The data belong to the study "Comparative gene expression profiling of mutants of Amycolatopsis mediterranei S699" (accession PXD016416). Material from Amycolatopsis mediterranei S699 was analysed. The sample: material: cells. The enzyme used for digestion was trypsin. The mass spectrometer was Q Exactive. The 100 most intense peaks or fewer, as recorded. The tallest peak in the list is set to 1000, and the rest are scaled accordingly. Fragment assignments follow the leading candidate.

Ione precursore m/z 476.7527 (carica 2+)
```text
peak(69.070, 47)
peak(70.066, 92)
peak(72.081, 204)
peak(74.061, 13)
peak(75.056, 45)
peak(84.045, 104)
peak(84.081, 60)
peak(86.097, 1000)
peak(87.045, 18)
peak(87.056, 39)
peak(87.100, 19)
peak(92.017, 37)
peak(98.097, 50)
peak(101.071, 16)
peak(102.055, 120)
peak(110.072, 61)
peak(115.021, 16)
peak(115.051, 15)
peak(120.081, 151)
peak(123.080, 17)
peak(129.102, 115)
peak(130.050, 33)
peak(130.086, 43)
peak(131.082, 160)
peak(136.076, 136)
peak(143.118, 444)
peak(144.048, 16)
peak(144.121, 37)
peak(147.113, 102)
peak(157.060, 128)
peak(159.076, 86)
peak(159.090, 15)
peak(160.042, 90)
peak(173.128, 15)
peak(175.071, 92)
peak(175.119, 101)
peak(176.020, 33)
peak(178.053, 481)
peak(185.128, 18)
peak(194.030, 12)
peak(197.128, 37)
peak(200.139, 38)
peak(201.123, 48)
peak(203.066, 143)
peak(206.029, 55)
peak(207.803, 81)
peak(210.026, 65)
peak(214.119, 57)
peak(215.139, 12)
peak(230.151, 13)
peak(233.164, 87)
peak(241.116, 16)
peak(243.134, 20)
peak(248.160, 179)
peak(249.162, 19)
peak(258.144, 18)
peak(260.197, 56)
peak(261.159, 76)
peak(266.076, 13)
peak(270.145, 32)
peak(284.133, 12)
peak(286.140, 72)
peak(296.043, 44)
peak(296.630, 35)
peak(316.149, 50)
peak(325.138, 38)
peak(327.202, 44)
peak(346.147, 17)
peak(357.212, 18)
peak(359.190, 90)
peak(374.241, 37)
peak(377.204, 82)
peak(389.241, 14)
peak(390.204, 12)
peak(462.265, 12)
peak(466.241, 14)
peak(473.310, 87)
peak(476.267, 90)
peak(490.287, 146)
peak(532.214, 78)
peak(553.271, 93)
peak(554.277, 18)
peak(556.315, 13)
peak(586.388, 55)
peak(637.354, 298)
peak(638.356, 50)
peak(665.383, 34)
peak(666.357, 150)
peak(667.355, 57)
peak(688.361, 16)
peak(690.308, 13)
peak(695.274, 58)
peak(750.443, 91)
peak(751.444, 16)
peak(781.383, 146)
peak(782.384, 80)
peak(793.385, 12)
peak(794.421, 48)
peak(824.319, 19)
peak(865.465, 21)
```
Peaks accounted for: immonium T (74.061), immonium E-H2O (84.045), immonium K-NH3 (84.081), immonium L/I (86.097), immonium L/I M+1 (87.100), immonium E (102.055), immonium F (120.081), y1-H2O (129.102), y1-NH3 (130.086), y1 (147.113), a2 (175.071), b2 (203.066), y2-H2O (230.151), y2 (248.160), y2 M+1 (249.162), b3 (316.149), y3-H2O (359.190), IFI internal (374.241), y3 (377.204), FIE internal (390.204), y4 (490.287), y5 (637.354), y5 M+1 (638.356), y6 (750.443), y6 M+1 (751.444), y7 (865.465)
Peptide: SDIFIETK (99%)
PTMs: none | Chemical formula: C43H69N9O15 | Matched intensity: 40% | Bond coverage: 7 of 7 | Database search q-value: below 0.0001 | Protein match: Aldo/keto reductase (RAM_29470, A0A9R0UB07) | Protein positions: 67-74 | Protein's organism: Amycolatopsis mediterranei | Measured neutral mass: 951.491 Da | Stretches of unproven order: none